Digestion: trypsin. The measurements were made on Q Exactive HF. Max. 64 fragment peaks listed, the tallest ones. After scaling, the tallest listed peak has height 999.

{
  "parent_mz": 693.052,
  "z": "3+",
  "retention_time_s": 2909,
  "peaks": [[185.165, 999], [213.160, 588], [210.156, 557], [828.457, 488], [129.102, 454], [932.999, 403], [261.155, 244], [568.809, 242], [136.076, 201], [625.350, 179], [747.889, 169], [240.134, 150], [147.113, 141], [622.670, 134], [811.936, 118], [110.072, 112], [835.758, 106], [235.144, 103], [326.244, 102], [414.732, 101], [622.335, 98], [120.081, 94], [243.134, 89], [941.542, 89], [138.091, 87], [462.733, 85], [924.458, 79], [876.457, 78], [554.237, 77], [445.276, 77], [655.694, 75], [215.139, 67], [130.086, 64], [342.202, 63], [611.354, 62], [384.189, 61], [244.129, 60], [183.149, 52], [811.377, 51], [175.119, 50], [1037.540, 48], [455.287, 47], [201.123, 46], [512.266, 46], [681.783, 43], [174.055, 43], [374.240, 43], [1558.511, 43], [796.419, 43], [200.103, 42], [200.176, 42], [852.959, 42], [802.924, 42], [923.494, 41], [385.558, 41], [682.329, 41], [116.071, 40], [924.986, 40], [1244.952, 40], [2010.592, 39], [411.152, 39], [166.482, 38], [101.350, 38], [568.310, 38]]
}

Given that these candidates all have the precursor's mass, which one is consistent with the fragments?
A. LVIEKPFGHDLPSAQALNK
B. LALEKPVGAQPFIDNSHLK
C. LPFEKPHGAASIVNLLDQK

Answer: A
Counting the matched b and y ions gives 16 for A, 1 for B and 2 for C.

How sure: 99%
Marked peaks: 147.113: y1, 261.155: y2, 374.240: y3, 445.276: y4, 828.457: y8, 414.732: y8^2, 941.542: y9, 747.889: y14^2, 811.936: y15^2, 876.457: y16^2, 932.999: y17^2, 622.335: y17^3, 213.160: b2, 326.244: b3, 455.287: b4, 568.809: b10^2, 625.350: b11^2, 129.102: y1-H2O, 130.086: y1-NH3, 244.129: y2-NH3, 802.924: y15-H2O^2, 185.165: a2, 200.103: int. AQ, 215.139: int. IE-CO, 243.134: int. IE, 342.202: int. VIE, 384.189: int. PSAQ, 554.237: int. PFGHD, 568.310: int. PSAQAL, 110.072: H immonium, 120.081: F immonium, 622.670: y17^3 13C